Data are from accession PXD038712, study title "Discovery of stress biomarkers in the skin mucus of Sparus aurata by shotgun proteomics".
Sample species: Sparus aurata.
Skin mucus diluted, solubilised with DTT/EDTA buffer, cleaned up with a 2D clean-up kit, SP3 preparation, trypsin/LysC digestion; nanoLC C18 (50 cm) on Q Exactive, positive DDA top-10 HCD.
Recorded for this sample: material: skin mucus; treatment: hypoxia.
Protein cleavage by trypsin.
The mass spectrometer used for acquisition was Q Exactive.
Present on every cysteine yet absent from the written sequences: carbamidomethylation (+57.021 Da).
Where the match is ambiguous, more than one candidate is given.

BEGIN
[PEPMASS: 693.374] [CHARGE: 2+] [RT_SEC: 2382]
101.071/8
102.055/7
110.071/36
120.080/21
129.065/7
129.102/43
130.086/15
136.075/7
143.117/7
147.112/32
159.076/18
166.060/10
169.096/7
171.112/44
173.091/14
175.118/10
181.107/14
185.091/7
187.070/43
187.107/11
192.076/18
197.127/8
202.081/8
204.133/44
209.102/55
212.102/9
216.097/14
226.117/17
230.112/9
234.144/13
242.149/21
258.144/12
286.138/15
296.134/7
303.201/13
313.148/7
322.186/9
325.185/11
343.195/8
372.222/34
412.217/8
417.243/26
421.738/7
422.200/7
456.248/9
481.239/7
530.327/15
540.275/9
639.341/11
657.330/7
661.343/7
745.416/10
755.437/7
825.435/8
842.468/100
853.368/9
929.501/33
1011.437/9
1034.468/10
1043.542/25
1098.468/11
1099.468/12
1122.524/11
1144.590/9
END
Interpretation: LGATNSPSQLNVGK
Est. probability: 99%
Elemental formula: C58H100N18O21
Monoisotopic mass: 1384.7310 Da
Intensity explained: 56%
Bond coverage: 11 of 13
From protein: RNA binding motif protein 25 (RBM25, A0A671YLF9)
Measured neutral mass: 1384.733 Da
Order not shown by the fragments: L1-G2, S8-Q9
Ion assignments: [(101.071, "imm Q"), (129.065, "internal GA"), (129.102, "y1-H2O"), (130.086, "y1-NH3"), (143.117, "a2"), (147.112, "y1"), (171.112, "b2"), (173.091, "internal AT"), (185.091, "internal SP"), (187.107, "y2-NH3"), (202.081, "internal NS"), (204.133, "y2"), (212.102, "internal GAT-H2O"), (216.097, "internal TN"), (230.112, "internal GAT"), (242.149, "b3"), (303.201, "y3"), (313.148, "internal PSQ"), (325.185, "b4-H2O"), (343.195, "b4"), (417.243, "y4"), (421.738, "y8++"), (456.248, "y9-H2O++"), (530.327, "y5"), (540.275, "internal PSQLN"), (639.341, "internal PSQLNV"), (745.416, "y7"), (825.435, "y8-NH3"), (842.468, "y8"), (929.501, "y9"), (1043.542, "y10"), (1144.590, "y11")]